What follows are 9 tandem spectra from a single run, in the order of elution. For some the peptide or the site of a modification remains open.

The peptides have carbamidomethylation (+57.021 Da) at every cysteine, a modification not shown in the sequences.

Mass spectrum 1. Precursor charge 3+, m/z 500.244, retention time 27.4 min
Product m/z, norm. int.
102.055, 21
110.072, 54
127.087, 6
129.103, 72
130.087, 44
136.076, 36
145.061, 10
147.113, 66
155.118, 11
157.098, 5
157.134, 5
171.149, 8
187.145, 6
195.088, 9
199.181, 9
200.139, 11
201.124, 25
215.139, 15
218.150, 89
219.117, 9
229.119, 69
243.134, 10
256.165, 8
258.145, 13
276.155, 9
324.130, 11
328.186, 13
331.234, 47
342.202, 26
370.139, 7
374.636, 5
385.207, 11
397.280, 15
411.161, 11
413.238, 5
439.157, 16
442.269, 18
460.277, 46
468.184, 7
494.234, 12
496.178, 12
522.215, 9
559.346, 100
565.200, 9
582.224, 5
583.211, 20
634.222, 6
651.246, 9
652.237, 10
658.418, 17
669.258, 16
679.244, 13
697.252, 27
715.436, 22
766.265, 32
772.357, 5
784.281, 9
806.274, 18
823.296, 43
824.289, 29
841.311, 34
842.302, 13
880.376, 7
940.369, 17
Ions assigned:
- imm. E, 102.055
- imm. H, 110.072
- y1-H2O, 129.103
- y1-NH3, 130.087
- a2, 145.061
- y1, 147.113
- int(GV), 157.098
- int(HG), 195.088
- y2-H2O, 200.139
- y2-NH3, 201.124
- int(EI-CO), 215.139
- y2, 218.150
- int(VE), 229.119
- int(EI), 243.134
- int(GVV), 256.165
- int(GEH), 324.130
- int(VVE), 328.186
- y3, 331.234
- int(VEI), 342.202
- int(GVVE), 385.207
- a4, 411.161
- int(VEIA), 413.238
- b4, 439.157
- y4-H2O, 442.269
- y4, 460.277
- a5, 468.184
- prec-H2O(3+), 494.234
- b5, 496.178
- y5, 559.346
- b6-H2O, 565.200
- b6, 583.211
- y6, 658.418
- a7, 669.258
- b7-H2O, 679.244
- b7, 697.252
- y7, 715.436
- b8, 784.281
- b9-H2O, 823.296
- b9-NH3, 824.289
- b9, 841.311
- b10, 940.369
Best match: N(deam)GEHGSNSGVVEIAK
Estimated confidence: confident
Competing matches: nothing close
Monoisotopic mass: 1497.7060 Da; Matched intensity: 81%

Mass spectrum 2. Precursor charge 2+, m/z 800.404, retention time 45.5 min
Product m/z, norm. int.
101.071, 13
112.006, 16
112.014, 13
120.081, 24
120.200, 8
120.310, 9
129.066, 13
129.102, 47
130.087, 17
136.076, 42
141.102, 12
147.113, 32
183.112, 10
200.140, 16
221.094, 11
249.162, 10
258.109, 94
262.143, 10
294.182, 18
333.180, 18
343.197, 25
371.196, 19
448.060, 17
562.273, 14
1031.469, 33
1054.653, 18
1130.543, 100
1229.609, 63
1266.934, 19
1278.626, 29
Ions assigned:
- a2, 101.071
- imm. F, 120.081
- b2, 129.066
- y1-H2O, 129.102
- y1-NH3, 130.087
- y1, 147.113
- b3, 258.109
- y2, 294.182
- a4, 343.197
- b4, 371.196
- y9, 1031.469
- y10, 1130.543
- y11, 1229.609
Best match: AGEIVVSSEQGNLFK plus a sodium ion in place of a proton (+21.982 Da), site not determined
Estimated confidence: probable
Competing matches: nothing close

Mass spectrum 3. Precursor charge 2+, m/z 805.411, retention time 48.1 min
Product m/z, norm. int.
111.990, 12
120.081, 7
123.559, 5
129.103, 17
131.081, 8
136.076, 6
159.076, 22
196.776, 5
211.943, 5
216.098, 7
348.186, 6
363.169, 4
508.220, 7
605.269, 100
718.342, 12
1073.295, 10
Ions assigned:
- imm. F, 120.081
- y1-H2O, 129.103
- a2, 131.081
- b2, 159.076
- b3, 216.098
- y4, 348.186
- y5, 508.220
- y6, 605.269
- y7, 718.342
Best match: SAGTGFGTIVLPCGSGK via the M+1 peak
Estimated confidence: probable
Competing matches: nothing close
Monoisotopic mass: 1607.7977 Da; Matched intensity: 80%

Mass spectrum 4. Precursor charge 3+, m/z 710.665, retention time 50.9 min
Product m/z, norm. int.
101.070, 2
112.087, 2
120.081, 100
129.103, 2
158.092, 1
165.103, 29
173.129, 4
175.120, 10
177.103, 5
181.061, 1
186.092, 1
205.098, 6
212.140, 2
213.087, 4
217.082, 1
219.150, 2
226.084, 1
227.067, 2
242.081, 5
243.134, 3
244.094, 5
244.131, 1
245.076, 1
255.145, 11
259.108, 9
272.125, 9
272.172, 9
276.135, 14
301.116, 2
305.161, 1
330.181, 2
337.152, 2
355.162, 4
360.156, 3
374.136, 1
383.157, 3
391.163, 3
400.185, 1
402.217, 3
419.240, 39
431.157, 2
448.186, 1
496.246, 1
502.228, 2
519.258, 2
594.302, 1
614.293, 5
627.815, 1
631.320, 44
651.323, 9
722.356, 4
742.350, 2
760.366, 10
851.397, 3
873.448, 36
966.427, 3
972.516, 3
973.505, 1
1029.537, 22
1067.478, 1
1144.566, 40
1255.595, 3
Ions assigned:
- imm. Q, 101.070
- imm. R-NH3, 112.087
- imm. F, 120.081
- y1-NH3, 158.092
- y1, 175.120
- a2, 177.103
- b2, 205.098
- y2-NH3, 305.161
- y5, 594.302
- y6, 651.323
- y7, 722.356
- y8, 851.397
- y9, 966.427
- y10, 1067.478
Best match: GFLSANQACLTDEAGGNTFR via the M+1 peak
Estimated confidence: probable
Competing matches: nothing close
Monoisotopic mass: 2127.9644 Da; Matched intensity: 29%

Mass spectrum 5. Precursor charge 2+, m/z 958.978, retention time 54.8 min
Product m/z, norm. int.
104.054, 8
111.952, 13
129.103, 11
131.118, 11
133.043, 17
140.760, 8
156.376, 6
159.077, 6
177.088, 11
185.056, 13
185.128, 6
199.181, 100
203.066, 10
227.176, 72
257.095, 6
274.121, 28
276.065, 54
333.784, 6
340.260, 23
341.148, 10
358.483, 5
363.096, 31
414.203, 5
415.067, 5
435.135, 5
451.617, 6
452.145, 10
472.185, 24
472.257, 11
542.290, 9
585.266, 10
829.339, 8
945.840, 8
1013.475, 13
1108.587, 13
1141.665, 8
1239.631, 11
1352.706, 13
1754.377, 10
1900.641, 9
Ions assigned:
- imm. M, 104.054
- imm. C(cam), 133.043
- y2-H2O, 159.077
- y2, 177.088
- int(DS-H2O), 185.056
- int(LA), 185.128
- a2, 199.181
- int(DS), 203.066
- b2, 227.176
- int(IC), 274.121
- int(CD), 276.065
- b3, 340.260
- int(PEN), 341.148
- int(CDS), 363.096
- y4, 452.145
- int(PENM), 472.185
- int(NMII), 472.257
- int(PENMI), 585.266
- b11, 1108.587
- b12, 1239.631
- b13, 1352.706
Best match: LILADGGKPENMIICDSA
Estimated confidence: probable
Competing matches: nothing close
Monoisotopic mass: 1915.9383 Da; Matched intensity: 76%

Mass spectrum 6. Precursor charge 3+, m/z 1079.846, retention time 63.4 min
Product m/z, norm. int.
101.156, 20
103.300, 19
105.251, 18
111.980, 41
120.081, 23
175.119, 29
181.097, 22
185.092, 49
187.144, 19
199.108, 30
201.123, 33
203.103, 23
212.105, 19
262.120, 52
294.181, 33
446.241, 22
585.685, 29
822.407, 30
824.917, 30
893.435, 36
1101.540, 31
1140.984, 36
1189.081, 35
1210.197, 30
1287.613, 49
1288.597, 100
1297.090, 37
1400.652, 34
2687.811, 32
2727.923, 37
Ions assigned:
- imm. F, 120.081
- y1, 175.119
- b2-H2O, 185.092
- b2, 203.103
- y7, 822.407
- y8, 893.435
- y10, 1101.540
- y20(2+), 1140.984
- y12, 1287.613
Best match: TTVGATIPTIFCDEDDVIGEHAASFEAVNR via the M+2 peak
Estimated confidence: possible
Competing matches: nothing close

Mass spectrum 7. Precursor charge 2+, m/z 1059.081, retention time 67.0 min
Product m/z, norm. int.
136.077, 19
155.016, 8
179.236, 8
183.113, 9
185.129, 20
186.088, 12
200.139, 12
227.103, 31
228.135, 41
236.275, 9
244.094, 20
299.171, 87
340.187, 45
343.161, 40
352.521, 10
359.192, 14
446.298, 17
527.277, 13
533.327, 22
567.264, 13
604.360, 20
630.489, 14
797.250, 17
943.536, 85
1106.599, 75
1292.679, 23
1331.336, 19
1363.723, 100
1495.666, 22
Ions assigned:
- imm. Y, 136.077
- b2, 185.129
- b3, 299.171
- int(IASS), 359.192
- y4, 446.298
- b5, 527.277
- y5, 533.327
- y6, 604.360
- y9, 943.536
- y10, 1106.599
- y12, 1292.679
- y13, 1363.723
Best match: LANLDQVASVYPEIASSIVK
Estimated confidence: probable
Competing matches: nothing close
Monoisotopic mass: 2116.1416 Da; Matched intensity: 60%

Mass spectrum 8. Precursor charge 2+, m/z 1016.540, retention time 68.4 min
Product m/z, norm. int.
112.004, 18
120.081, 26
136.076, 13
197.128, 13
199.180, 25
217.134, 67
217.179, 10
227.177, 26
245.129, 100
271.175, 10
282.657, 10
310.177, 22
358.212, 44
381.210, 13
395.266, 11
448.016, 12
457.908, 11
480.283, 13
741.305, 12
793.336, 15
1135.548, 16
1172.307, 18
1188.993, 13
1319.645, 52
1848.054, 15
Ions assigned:
- imm. F, 120.081
- imm. Y, 136.076
- a2, 199.180
- b2, 227.177
- y2, 310.177
- int(PFL), 358.212
- int(PSPV), 381.210
- int(PVVV), 395.266
- int(PSPVV), 480.283
- y7, 741.305
- y11, 1135.548
- y13, 1319.645
Best match: ILEPFLPSPVVVGSDGN(deam)YK
Estimated confidence: probable
Competing matches: nothing close
Monoisotopic mass: 2031.0565 Da; Matched intensity: 47%

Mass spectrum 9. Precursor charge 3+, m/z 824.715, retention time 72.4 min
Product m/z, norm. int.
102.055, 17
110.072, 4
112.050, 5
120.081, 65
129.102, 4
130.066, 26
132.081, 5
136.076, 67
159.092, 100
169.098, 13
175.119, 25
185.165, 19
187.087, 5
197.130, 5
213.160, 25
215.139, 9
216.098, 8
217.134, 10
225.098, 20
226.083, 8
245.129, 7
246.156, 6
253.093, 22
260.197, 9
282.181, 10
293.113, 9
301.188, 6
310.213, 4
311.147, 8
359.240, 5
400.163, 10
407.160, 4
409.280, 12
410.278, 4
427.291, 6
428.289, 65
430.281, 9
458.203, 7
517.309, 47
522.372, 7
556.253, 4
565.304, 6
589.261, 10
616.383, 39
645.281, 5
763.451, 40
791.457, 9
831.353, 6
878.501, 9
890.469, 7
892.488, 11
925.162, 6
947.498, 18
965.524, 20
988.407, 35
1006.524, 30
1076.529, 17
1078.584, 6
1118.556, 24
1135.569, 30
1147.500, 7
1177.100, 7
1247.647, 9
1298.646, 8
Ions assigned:
- imm. E, 102.055
- imm. H, 110.072
- imm. F, 120.081
- imm. Y, 136.076
- imm. W, 159.092
- y1, 175.119
- int(SQ), 216.098
- int(FP-CO), 217.134
- a2, 225.098
- int(FP), 245.129
- y2, 246.156
- b2, 253.093
- int(YE), 293.113
- y3, 359.240
- b3, 400.163
- int(YEN), 407.160
- y4, 430.281
- y5, 517.309
- int(PFSQE), 589.261
- y6, 616.383
- y7, 763.451
- y8, 892.488
- b8, 988.407
- y9, 1006.524
- y10-NH3, 1118.556
- y10, 1135.569
- y11, 1298.646
Best match: N(deam)HFPFSQEWYENEFVSAIAR
Estimated confidence: confident
Competing matches: nothing close
Monoisotopic mass: 2471.1182 Da; Matched intensity: 62%

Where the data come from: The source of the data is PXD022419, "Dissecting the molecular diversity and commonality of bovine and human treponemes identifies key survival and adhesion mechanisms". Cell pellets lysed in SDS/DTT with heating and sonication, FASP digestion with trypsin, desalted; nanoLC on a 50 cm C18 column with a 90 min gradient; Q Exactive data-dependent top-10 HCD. Sample details: organism: Treponema pedis; material: cell pellet. The peptides result from digestion with trypsin. Run on Q Exactive.